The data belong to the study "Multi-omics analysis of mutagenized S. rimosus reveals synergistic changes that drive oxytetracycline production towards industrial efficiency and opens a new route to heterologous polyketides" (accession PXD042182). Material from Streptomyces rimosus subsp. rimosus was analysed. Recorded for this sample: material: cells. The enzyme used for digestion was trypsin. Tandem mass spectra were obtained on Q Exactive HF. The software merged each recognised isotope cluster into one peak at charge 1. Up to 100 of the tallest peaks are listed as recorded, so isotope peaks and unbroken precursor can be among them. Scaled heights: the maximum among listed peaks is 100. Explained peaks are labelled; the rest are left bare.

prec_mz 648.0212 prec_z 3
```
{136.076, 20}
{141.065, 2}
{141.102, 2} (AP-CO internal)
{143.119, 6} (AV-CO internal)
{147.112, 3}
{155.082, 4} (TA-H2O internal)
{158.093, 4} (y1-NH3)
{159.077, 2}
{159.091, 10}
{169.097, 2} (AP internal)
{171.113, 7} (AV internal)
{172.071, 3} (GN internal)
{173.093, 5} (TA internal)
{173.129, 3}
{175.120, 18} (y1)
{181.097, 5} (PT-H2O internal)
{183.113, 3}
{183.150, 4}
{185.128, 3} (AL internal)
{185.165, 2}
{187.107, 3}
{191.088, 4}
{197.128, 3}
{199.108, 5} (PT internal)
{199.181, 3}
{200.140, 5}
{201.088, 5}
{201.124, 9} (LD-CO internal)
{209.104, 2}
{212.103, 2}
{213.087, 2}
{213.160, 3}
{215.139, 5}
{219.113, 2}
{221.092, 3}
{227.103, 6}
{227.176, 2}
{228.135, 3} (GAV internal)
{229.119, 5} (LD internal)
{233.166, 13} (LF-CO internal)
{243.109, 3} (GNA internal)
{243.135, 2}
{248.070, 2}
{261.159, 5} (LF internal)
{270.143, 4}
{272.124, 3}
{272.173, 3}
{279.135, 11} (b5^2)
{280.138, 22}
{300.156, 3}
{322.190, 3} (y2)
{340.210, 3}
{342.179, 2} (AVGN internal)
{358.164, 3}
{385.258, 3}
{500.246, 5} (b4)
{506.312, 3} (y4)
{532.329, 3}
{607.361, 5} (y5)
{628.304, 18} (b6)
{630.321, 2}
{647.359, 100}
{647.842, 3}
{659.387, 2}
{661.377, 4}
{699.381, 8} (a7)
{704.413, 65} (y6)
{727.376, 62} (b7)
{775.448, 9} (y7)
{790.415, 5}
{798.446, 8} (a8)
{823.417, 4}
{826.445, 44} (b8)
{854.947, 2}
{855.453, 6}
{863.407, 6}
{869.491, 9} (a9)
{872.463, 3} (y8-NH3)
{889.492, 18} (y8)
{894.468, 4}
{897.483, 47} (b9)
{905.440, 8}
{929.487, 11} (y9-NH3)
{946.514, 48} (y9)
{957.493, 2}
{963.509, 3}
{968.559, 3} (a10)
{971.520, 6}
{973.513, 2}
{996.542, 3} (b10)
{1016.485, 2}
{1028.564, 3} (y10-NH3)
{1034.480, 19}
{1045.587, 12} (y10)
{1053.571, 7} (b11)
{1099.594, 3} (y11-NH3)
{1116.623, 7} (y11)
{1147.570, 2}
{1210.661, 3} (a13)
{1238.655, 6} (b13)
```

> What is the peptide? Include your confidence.
DRLDGAVVAVGNAPTALFR
Est. probability: 99%

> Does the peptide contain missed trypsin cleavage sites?
The sequence shows 1: after R2.

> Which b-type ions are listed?
b4, b5, b6, b7, b8, b9, b10, b11 and b13.

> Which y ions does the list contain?
y1, y2, y4, y5, y6, y7, y8, y9, y10 and y11.